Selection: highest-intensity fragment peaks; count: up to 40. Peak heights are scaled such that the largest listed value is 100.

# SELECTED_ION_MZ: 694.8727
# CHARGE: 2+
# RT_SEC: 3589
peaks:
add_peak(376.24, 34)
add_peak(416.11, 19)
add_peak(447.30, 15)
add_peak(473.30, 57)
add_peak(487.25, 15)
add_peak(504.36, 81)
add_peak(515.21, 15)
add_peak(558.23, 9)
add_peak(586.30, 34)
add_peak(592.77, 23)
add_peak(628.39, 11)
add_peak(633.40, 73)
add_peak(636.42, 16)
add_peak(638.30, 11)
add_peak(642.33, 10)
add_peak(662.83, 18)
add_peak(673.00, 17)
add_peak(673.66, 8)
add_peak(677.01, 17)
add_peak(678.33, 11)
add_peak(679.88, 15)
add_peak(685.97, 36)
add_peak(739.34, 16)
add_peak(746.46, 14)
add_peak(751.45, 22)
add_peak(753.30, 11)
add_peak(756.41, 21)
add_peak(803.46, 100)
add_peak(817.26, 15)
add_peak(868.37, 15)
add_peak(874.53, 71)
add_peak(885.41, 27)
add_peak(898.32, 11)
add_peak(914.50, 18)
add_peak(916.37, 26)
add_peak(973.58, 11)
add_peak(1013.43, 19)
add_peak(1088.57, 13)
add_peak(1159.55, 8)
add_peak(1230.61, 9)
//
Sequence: WNDVAGLEGAK(tmt)
Conf.: high, 99%
Elemental formula: C59[13C]4H98N15[15N]O19
Calculated mass: 1387.7299 Da
Matched intensity: 66%
Bonds covered: 9 of 10
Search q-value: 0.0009
Source protein: Vacuolar protein sorting-associated protein 4A (VPS4A, Q9UN37)
Position in protein: 126-136
Neutral mass: 1387.731 Da
Order not fixed by the main ion series: W1-N2
Matched peaks:
- 376.24: y1
- 416.11: b3
- 447.30: y2
- 487.25: a4 or y8++
- 504.36: y3
- 515.21: b4
- 558.23: a5
- 586.30: b5
- 633.40: y4
- 685.97: prec-H2O++
- 739.34: b7-NH3
- 746.46: y5
- 756.41: b7
- 803.46: y6
- 868.37: b8-NH3
- 874.53: y7
- 885.41: b8
- 973.58: y8
- 1013.43: b10
- 1088.57: y9

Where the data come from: Species: Homo sapiens. Protease for the digest: trypsin. Fragment spectra were generated by CID and measured on Orbitrap Fusion Lumos. Expect fragment mass errors of up to 0.5 m/z.